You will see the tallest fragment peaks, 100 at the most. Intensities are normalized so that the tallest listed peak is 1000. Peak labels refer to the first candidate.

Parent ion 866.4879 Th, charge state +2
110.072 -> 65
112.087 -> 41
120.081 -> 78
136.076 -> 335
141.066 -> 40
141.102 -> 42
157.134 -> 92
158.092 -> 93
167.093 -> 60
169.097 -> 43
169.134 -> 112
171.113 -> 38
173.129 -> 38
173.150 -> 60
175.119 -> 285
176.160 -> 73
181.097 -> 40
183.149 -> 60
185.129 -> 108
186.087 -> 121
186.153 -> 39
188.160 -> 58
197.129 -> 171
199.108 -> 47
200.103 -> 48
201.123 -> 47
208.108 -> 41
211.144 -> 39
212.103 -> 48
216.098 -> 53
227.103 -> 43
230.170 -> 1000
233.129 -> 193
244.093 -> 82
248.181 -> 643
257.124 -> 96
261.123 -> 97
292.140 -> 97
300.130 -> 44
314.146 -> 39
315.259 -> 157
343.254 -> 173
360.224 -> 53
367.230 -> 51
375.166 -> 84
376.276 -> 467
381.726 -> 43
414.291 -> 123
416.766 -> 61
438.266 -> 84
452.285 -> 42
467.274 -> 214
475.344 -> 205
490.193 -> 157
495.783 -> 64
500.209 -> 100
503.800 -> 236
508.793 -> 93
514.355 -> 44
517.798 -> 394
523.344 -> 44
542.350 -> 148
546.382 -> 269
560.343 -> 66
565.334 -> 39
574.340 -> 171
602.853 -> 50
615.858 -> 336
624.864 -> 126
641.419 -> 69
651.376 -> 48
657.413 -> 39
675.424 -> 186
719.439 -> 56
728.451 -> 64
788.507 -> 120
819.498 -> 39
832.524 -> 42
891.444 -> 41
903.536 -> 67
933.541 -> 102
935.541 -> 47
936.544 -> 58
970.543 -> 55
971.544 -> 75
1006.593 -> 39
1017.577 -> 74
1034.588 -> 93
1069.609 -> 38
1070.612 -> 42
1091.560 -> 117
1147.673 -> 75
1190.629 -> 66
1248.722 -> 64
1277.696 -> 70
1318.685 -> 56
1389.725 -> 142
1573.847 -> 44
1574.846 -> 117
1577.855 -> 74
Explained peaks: 112.087 imm R-NH3, 120.081 imm F, 158.092 y1-NH3+, 175.119 y1+, 230.170 tag ion, 315.259 a1+, 343.254 b1+, 414.291 b2+, 514.355 a3+, 542.350 b3+, 641.419 b4+, 728.451 b5+, 891.444 y8+, 1091.560 y10+, 1190.629 y11+, 1318.685 y12+, 1389.725 y13+
Possible sequences:
- [TMT6plex]-IAQVSLAGAQQNFR, probability 0.90
Molecular formula: C73[13C]4H127N22[15N]O22 | Monoisotopic mass: 1730.9631 Da | Precursor mass error: -1.0 ppm | Explained intensity: 24% | Bond coverage: 7 of 13 | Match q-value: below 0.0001 | Precursor neutral mass: 1730.961 Da

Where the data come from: The sample was prepared from Synechococcus elongatus PCC 7942 = FACHB-805. The sample: strain: PCC 7942. Digest: trypsin. Run on Q Exactive HF.